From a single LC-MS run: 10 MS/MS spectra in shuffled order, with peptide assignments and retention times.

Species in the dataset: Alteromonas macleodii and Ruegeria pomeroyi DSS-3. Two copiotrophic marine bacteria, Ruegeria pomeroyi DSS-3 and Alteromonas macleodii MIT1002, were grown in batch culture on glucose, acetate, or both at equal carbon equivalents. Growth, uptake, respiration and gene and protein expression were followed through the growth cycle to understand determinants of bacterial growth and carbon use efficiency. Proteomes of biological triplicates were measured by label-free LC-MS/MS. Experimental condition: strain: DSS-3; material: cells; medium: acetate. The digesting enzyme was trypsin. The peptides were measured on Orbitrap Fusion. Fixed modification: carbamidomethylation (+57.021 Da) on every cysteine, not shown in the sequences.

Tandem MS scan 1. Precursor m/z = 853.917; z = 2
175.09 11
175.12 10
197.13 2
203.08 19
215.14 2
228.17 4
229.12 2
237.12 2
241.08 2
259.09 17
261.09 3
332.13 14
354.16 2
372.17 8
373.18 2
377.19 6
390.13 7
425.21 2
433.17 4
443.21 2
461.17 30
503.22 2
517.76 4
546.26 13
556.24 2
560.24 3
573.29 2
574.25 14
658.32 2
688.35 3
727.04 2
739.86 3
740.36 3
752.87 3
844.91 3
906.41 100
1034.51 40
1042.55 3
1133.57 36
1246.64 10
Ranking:
#1 AMEEIVKPTMAEMAR - 0.99
Assigned peaks: 175.09 [a2], 175.12 [y1], 203.08 [b2], 228.17 [int(VK)], 241.08 [int(EE-H2O)], 259.09 [int(EE)], 261.09 [int(ME)], 332.13 [b3], 354.16 [int(EEI-H2O)], 372.17 [int(EEI)], 377.19 [y3], 390.13 [int(MEE)], 433.17 [a4], 461.17 [b4], 517.76 [y9++], 546.26 [a5], 556.24 [b5-H2O], 574.25 [b5], 688.35 [y12++], 752.87 [y13++], 844.91 [p-H2O++], 906.41 [y8], 1034.51 [y9], 1133.57 [y10], 1246.64 [y11]
Recorded at 82.3 min

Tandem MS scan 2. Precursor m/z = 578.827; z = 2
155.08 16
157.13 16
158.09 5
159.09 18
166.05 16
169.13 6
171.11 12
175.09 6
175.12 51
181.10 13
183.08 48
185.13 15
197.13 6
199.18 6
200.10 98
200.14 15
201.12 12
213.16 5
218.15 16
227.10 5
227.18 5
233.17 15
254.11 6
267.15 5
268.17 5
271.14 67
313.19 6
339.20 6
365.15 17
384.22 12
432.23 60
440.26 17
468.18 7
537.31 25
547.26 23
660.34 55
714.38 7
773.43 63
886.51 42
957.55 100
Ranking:
#1 AQALLLDWAR - 0.99
Assigned peaks: 157.13 [int(AL-CO)], 158.09 [y1-NH3], 159.09 [imm W], 175.12 [y1], 183.08 [b2-NH3], 185.13 [int(AL)], 199.18 [int(LL-CO)], 200.10 [b2], 227.18 [int(LL)], 254.11 [b3-NH3], 271.14 [b3], 313.19 [int(QAL)], 384.22 [b4], 432.23 [y3], 547.26 [y4], 660.34 [y5], 773.43 [y6], 886.51 [y7], 957.55 [y8]
Recorded at 110.3 min

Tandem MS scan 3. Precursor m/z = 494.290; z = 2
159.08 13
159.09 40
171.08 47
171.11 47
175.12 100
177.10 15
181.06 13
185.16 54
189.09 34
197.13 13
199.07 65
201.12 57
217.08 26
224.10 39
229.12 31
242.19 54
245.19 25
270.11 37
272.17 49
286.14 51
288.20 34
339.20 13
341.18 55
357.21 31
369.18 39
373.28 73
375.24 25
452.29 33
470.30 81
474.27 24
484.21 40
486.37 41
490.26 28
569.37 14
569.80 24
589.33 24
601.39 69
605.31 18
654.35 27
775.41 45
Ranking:
#1 ESAVDLKLL - 0.99
Assigned peaks: 189.09 [a2], 199.07 [b2-H2O], 217.08 [b2], 245.19 [y2], 270.11 [b3-H2O], 286.14 [int(AVD)], 357.21 [int(DLK)], 369.18 [b4-H2O], 373.28 [y3], 470.30 [int(DLKL)], 484.21 [b5-H2O], 486.37 [y4], 601.39 [y5]
Recorded at 97.5 min

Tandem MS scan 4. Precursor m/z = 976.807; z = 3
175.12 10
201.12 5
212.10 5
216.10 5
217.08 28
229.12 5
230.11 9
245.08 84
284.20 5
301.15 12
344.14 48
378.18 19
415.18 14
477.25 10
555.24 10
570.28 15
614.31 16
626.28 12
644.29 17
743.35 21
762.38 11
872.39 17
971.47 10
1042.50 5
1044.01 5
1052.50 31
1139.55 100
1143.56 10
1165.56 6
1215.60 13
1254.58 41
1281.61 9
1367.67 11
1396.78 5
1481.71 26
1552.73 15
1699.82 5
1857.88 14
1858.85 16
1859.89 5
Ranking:
#1 DEVATGAISGAVGTFANIDPAVEEHVCAK - 0.99
Assigned peaks: 201.12 [y2-NH3], 212.10 [int(ATG-H2O)], 216.10 [int(SGA)], 217.08 [a2], 229.12 [int(EV)], 230.11 [int(ATG)], 245.08 [b2], 301.15 [int(ATGA)], 344.14 [b3], 378.18 [y3], 415.18 [b4], 477.25 [y4], 555.24 [b6-H2O], 570.28 [y10++], 614.31 [y5], 626.28 [b7-H2O], 644.29 [b7], 743.35 [y6], 872.39 [y7], 971.47 [y8], 1042.50 [y9], 1139.55 [y10], 1254.58 [y11], 1367.67 [y12], 1481.71 [y13], 1552.73 [y14], 1699.82 [y15], 1857.88 [y17]
Recorded at 118.1 min

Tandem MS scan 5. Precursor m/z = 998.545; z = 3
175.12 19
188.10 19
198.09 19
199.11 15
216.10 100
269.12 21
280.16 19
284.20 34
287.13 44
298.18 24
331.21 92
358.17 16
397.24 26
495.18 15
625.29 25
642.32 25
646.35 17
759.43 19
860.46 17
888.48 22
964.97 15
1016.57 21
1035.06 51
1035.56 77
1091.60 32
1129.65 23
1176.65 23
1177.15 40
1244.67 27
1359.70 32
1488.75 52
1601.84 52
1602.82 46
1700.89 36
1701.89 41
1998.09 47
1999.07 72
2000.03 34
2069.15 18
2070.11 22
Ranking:
#1 NTAAGNLGLIAPTVVIEDDIKELTVDGVR - 0.99
Assigned peaks: 175.12 [y1], 188.10 [a2], 198.09 [b2-H2O], 199.11 [int(PT)], 216.10 [b2], 269.12 [b3-H2O], 280.16 [int(PTV-H2O)], 284.20 [int(LGL)], 287.13 [b3], 298.18 [int(PTV)], 331.21 [y3], 358.17 [b4], 397.24 [int(PTVV)], 625.29 [b7-NH3], 642.32 [b7], 646.35 [y6], 759.43 [y7], 888.48 [y8], 1016.57 [y9], 1035.06 [y19++], 1035.56 [y19++ isotope], 1091.60 [y20++], 1129.65 [y10], 1176.65 [y22++], 1177.15 [y22++ isotope], 1244.67 [y11], 1359.70 [y12], 1488.75 [y13], 1601.84 [y14], 1700.89 [y15], 1701.89 [y15 isotope], 1998.09 [y18]
Recorded at 144.2 min

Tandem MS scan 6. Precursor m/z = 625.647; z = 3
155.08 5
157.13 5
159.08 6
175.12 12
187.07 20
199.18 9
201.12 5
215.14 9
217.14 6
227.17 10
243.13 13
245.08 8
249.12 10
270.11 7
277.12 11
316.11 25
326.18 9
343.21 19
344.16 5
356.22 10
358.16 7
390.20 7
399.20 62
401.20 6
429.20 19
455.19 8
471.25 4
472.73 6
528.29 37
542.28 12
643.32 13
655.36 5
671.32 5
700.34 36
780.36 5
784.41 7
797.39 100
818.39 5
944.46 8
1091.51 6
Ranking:
#1 ADEILIEFFPGDGQPAR - 0.99
Assigned peaks: 155.08 [int(PG)], 159.08 [a2], 175.12 [y1], 187.07 [b2], 199.18 [int(IL-CO)], 215.14 [int(EI-CO)], 227.17 [int(IL)], 243.13 [int(EI)], 245.08 [int(DE)], 249.12 [int(EF-CO)], 270.11 [int(PGD)], 277.12 [int(EF)], 316.11 [b3], 326.18 [y3-NH3], 343.21 [y3], 356.22 [int(EIL)], 358.16 [int(DEI)], 390.20 [int(IEF)], 399.20 [y8++], 401.20 [a4], 429.20 [b4], 455.19 [int(PGDGQ)], 472.73 [y9++], 528.29 [y5], 542.28 [b5], 643.32 [y6], 655.36 [b6], 700.34 [y7], 780.36 [y8-NH3], 784.41 [b7], 797.39 [y8], 944.46 [y9]
Recorded at 123.6 min

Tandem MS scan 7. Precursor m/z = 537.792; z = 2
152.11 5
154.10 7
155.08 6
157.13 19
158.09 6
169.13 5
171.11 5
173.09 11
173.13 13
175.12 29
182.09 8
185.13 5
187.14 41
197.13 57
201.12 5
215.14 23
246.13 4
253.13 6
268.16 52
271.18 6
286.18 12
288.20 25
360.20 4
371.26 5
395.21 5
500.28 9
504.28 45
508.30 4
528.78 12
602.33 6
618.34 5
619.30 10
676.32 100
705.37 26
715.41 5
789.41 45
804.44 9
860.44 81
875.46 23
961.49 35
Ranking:
#1 ITAIGDSELR - 0.99
Assigned peaks: 155.08 [int(TA-H2O)], 157.13 [int(AI-CO)], 158.09 [y1-NH3], 171.11 [int(IG)], 173.09 [int(TA)], 175.12 [y1], 185.13 [int(AI)], 187.14 [a2], 197.13 [b2-H2O], 215.14 [b2], 268.16 [b3-H2O], 271.18 [y2-NH3], 286.18 [b3], 288.20 [y2], 395.21 [y7++], 504.28 [y4], 528.78 [p-H2O++], 619.30 [y5], 676.32 [y6], 789.41 [y7], 860.44 [y8], 961.49 [y9]
Recorded at 65.3 min

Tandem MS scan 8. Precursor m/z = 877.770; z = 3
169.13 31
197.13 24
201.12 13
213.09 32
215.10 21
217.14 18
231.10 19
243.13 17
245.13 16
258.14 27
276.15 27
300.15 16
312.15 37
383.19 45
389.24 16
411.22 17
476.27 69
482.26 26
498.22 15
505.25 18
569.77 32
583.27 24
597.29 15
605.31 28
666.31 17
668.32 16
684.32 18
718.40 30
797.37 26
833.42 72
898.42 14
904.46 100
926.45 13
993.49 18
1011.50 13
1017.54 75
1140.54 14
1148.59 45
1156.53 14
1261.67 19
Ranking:
#1 VDPVADAETIETELMLADLESIEK - 0.99
Assigned peaks: 169.13 [int(PV-CO)], 197.13 [int(PV)], 201.12 [int(SI)], 213.09 [int(DP)], 215.10 [b2], 217.14 [int(LM-CO)], 231.10 [int(ET)], 243.13 [int(IE)], 245.13 [int(LM)], 258.14 [y2-H2O], 276.15 [y2], 300.15 [int(LAD)], 312.15 [b3], 383.19 [int(DPVA)], 389.24 [y3], 411.22 [b4], 476.27 [y4], 482.26 [b5], 583.27 [int(PVADAE)], 597.29 [b6], 605.31 [y5], 668.32 [b7], 718.40 [y6], 833.42 [y7], 898.42 [b9], 904.46 [y8], 993.49 [b10-H2O], 1011.50 [b10], 1017.54 [y9], 1140.54 [b11], 1148.59 [y10], 1261.67 [y11]
Recorded at 144.7 min

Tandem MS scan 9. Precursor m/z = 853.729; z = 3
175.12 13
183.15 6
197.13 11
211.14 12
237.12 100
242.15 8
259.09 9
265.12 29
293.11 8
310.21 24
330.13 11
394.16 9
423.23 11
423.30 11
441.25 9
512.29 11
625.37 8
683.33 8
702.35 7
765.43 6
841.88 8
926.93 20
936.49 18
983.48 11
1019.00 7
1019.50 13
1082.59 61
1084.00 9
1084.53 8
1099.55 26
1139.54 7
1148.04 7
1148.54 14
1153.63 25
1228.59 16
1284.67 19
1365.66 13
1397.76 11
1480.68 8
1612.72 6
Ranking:
#1 TYEEALGLAMDHEYGNGTAIFTR - 0.99
Assigned peaks: 175.12 [y1], 237.12 [a2], 242.15 [int(ALG)], 259.09 [int(EE)], 265.12 [b2], 293.11 [int(YE)], 330.13 [int(EEA)], 394.16 [b3], 423.23 [y3], 683.33 [y12++], 841.88 [y15++], 926.93 [y17++], 936.49 [y9], 983.48 [y18++], 1019.00 [y19++], 1019.50 [y19++ isotope], 1099.55 [y10], 1148.04 [y21++], 1148.54 [y21++ isotope], 1228.59 [y11], 1365.66 [y12], 1480.68 [y13]
Recorded at 112.9 min

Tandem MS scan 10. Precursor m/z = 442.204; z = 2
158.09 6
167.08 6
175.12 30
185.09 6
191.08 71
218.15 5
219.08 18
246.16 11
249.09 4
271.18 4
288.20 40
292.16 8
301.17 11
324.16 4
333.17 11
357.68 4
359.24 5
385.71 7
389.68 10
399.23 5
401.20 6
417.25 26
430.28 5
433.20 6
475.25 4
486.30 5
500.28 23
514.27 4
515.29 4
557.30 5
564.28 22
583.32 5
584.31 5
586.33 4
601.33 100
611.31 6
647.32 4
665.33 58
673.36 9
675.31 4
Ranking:
#1 SMTM(ox)EIR - 0.99
Assigned peaks: 158.09 [y1-NH3], 175.12 [y1], 191.08 [a2], 219.08 [b2], 249.09 [int(TM(ox))], 271.18 [y2-NH3], 288.20 [y2], 301.17 [y5-CH4SO++], 324.16 [y5-H2O++], 333.17 [y5++], 389.68 [y6-H2O++], 399.23 [y3-H2O], 417.25 [y3], 433.20 [p-H2O++], 500.28 [y4-CH4SO], 564.28 [y4], 601.33 [y5-CH4SO], 647.32 [y5-H2O], 665.33 [y5]
Recorded at 42.6 min